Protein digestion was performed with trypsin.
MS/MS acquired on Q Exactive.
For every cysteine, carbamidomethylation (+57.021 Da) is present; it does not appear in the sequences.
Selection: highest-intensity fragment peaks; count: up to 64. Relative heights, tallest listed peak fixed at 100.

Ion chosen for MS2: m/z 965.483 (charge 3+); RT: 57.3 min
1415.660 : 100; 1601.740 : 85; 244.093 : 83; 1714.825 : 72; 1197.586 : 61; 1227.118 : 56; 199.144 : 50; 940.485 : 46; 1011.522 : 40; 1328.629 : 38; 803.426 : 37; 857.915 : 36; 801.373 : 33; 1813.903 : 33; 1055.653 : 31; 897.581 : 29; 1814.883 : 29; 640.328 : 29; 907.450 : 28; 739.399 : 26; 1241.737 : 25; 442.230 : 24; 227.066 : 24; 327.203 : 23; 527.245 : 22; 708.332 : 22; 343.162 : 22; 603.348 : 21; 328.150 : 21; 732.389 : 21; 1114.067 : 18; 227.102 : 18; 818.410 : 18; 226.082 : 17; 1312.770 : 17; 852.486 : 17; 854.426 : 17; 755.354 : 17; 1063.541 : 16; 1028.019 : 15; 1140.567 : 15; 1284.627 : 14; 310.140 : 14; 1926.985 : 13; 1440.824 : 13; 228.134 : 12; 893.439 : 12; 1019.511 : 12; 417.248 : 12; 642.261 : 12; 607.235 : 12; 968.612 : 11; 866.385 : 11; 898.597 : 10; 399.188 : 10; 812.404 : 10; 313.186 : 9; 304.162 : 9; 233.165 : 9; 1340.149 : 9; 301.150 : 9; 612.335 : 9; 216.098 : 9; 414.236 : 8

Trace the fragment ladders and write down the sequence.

Precursor (3+) at m/z 965.483: neutral mass 2893.427 Da.

y series, C-terminal residue first, counted from water plus a proton (19.018):
y2 304.162: +285.144 = a gap that may be E + R, or V + W (this step gives no order)
y3 417.248: +113.086 = L/I
y5 603.348: +186.100 = a gap that may be S + V (this step gives no order)
y6 732.389: +129.041 = E
y7 803.426: +71.037 = A
y8 940.485: +137.059 = H
y9 1011.522: +71.037 = A
y10 1140.567: +129.045 = E
y11 1197.586: +57.019 = G
y12 1328.629: +131.043 = M
y13 1415.660: +87.031 = S
y14 1601.740: +186.080 = W
y15 1714.825: +113.085 = L/I
y16 1813.903: +99.078 = V
y17 1926.985: +113.082 = L/I
Spacing between the final y ion and MH+: 967.45 = a gap that this step does not resolve

b series, read from the N-terminus, starting from a proton (1.007):
b2 199.144: +198.137 = maybe V + V
b3 327.203: +128.059 = Q
b4 442.230: +115.027 = D

Given the precursor mass, the b ion at 442.230 and the y ion at 1926.985 break bonds that are 526.23 apart: a gap that this step does not resolve

The steps fix (198.137 Da)QD(526.23 Da)LVLWSMGEAHAE(186.100 Da)L(285.144 Da), where a mass stands for residues that they leave open. I and L are not distinguished.

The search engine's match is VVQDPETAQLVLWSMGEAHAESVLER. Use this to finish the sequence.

- VV: calculated 198.137, observed 198.137
- PETAQ: calculated 526.239, observed 526.23
- SV: calculated 186.100, observed 186.100
- ER: calculated 285.144, observed 285.144
Peptide mass: 2893.428 Da (calculated).

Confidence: confident, 99%
Matched peaks:
304.16: y2
417.25: y3
603.35: y5
732.39: y6
803.43: y7
940.49: y8
1011.52: y9
1140.57: y10
1197.59: y11
1328.63: y12
1415.66: y13
708.33: y13(2+)
1601.74: y14
801.37: y14(2+)
1714.83: y15
857.92: y15(2+)
1813.90: y16
907.45: y16(2+)
1926.99: y17
1028.02: y18(2+)
1063.54: y19(2+)
1114.07: y20(2+)
1227.12: y22(2+)
1284.63: y23(2+)
199.14: b2
327.20: b3
442.23: b4
1019.51: y18-NH3(2+)
1340.15: y24-NH3(2+)
414.24: a4
216.10: internal QD-CO
227.10: internal PE
228.13: internal VQ
244.09: internal QD
301.15: internal TAQ
310.14: internal PET-H2O
313.19: internal AQL
328.15: internal PET
343.16: internal VQD
399.19: internal PETA
527.25: internal PETAQ
640.33: internal PETAQL